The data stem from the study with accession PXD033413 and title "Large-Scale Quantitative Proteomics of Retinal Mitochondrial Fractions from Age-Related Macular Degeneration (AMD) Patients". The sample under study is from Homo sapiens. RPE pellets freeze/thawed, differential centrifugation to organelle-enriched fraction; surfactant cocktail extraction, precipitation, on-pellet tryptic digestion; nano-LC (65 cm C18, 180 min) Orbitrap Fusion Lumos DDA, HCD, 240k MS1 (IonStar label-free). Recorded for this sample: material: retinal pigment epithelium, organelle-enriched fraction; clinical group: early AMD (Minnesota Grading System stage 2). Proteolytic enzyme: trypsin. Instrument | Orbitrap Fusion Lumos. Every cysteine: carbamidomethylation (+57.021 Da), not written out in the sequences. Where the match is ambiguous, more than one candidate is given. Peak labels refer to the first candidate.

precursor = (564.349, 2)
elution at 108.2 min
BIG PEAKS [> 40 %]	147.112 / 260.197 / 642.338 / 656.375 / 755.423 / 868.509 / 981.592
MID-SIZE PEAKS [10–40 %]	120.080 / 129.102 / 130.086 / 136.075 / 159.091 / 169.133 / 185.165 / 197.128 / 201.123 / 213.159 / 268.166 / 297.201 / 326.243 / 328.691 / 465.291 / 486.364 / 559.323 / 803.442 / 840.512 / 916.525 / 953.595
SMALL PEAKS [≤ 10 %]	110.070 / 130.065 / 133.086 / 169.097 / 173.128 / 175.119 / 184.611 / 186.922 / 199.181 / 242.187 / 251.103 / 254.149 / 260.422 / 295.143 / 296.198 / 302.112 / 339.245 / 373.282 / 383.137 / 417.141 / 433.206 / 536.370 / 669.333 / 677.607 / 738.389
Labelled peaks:
147.11 y1+
260.20 y2+
373.28 y3+
486.36 y4+
642.34 b5+
755.42 b6+
868.51 b7+
981.59 b8+
129.10 y1-H2O+
130.09 y1-NH3+
242.19 y2-H2O+
953.60 y8-H2O+
738.39 b6-NH3+
840.51 a7+
302.11 WD internal
159.09 W immonium
Sequence: RAIWDLILK
Reliability: 0.60
Close rivals: RGIWELLLK [0.10]; another sequence or form [0.30]
Neutral mass: 1126.683 Da